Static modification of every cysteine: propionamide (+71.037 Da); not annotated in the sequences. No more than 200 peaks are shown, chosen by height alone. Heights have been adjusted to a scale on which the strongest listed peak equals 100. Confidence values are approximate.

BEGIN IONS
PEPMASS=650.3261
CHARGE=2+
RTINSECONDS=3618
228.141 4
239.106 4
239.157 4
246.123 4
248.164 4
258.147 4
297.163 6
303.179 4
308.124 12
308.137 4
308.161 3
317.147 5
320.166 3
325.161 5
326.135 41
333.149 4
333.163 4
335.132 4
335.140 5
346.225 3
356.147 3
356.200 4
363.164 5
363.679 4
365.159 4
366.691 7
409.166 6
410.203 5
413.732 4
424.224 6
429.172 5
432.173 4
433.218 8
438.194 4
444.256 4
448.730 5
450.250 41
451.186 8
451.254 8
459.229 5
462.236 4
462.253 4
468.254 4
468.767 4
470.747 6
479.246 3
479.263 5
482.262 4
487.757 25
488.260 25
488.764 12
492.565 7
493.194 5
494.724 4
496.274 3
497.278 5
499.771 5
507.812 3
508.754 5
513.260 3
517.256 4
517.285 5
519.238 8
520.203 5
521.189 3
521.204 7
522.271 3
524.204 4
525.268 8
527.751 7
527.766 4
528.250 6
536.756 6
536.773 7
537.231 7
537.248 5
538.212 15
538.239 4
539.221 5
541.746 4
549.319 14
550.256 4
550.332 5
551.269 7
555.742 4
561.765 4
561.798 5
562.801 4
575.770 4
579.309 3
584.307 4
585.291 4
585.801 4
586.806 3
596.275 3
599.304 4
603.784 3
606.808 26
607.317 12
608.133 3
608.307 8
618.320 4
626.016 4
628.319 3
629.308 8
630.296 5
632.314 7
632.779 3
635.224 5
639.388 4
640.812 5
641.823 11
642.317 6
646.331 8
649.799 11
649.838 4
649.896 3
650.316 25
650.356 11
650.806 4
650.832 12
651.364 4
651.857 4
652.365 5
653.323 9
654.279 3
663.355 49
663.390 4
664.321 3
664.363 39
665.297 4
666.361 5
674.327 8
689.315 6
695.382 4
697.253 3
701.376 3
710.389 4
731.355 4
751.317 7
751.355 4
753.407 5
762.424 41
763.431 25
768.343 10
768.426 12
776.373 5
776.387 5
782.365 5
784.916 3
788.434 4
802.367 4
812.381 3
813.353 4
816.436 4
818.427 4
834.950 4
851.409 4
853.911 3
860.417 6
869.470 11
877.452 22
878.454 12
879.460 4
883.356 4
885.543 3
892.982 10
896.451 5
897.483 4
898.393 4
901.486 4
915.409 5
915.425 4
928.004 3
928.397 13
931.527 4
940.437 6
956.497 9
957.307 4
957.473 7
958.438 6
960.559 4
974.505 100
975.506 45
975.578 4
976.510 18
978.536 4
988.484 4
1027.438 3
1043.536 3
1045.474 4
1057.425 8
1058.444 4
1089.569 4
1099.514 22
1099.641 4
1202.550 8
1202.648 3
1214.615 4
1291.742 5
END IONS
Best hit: DLN(-17.03)PDVNVFQR
Est. probability: 70%
Not ruled out: none in contention
Neutral mass: 1298.638 Da
Ion assignments: y2 at 303.18 | y3 at 450.25 | y4 at 549.32 | y5 at 663.36 | y6 at 762.42 | y7 at 877.45 | y8 at 974.51 | y8²⁺ at 487.76 | b3 at 326.14 | b5 at 538.21 | b7 at 751.32 | y3-NH3 at 433.22 | y5-NH3 at 646.33 | y7-NH3 at 860.42 | y8-H2O at 956.50 | y8-NH3 at 957.47 | y8-NH3²⁺ at 479.25 | y9-NH3²⁺ at 527.75 | b3-H2O at 308.12 | b5-H2O at 520.20 | b5-NH3 at 521.19 | precursor²⁺ at 650.32 | internal LN(-17.03)P at 308.16 | internal PDVNV at 525.27 | y3+i at 451.25 | y8²⁺+i at 488.26 | y8²⁺+2i at 488.76 | y9-NH3²⁺+i at 528.25 | y5+i at 664.36 | y6+i at 763.43 | y7+i at 878.45 | y7+2i at 879.46 | y8+i at 975.51 | y8+2i at 976.51

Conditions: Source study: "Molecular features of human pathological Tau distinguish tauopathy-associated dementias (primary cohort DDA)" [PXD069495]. Taxonomy: Homo sapiens. Recorded for this sample: material: cerebral cortex; clinical group: chronic traumatic encephalopathy; extract: sarkosyl-insoluble fraction. Peptides were generated by digestion with trypsin. The mass spectrometer was timsTOF Pro.